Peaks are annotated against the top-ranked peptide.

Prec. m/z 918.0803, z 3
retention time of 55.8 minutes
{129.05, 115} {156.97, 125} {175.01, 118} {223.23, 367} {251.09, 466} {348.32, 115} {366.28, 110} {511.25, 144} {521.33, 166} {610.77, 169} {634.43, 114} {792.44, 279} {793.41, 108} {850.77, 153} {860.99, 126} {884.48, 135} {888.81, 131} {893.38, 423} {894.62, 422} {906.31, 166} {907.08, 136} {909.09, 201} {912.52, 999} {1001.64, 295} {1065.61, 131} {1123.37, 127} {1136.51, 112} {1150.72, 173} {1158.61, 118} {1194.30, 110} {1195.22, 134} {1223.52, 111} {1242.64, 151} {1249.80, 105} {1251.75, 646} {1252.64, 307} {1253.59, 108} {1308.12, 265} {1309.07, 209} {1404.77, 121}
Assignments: {"y1": 175.01, "y4": 521.33, "y5": 634.43, "y7": 792.44, "y8": 893.38, "y9(2+)": 511.25, "y10": 1136.51, "y23(2+)": 1194.30, "y24(2+)": 1251.75, "y25(2+)": 1308.12, "b2": 251.09, "b3": 366.28, "b3-18": 348.32, "b11-18": 1123.37, "a2": 223.23, "y11 or b24-18(2+)": 1223.52, "b12 or y24-18(2+)": 1242.64, "precursor-18(3+)": 912.52, "y7+i": 793.41}
Candidate: HLDACE[-18.0106]TM[+15.9949]GNATAICSDKTGTLTMNR, 30%; else HLDACET[-18.0106]M[+15.9949]GNATAICSDKTGTLTMNR, 25%; else HLDACETM[+15.9949]GNAT[-18.0106]AICSDKTGTLTMNR, 15%; else HLDACETM[+15.9949]GNATAICS[-18.0106]DKTGTLTMNR, 5%; else another sequence or form, 25%
These differ only in where the modification sits.

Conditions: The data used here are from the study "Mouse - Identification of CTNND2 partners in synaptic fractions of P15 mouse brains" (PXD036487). The analysed material came from Mus musculus. Sample details: strain: Swiss; material: brain synaptic membrane fraction; time: postnatal day 15. Proteolysis: trypsin. These are HCD spectra acquired on Orbitrap Fusion. The fragment scans are low resolution (about ±0.5 m/z).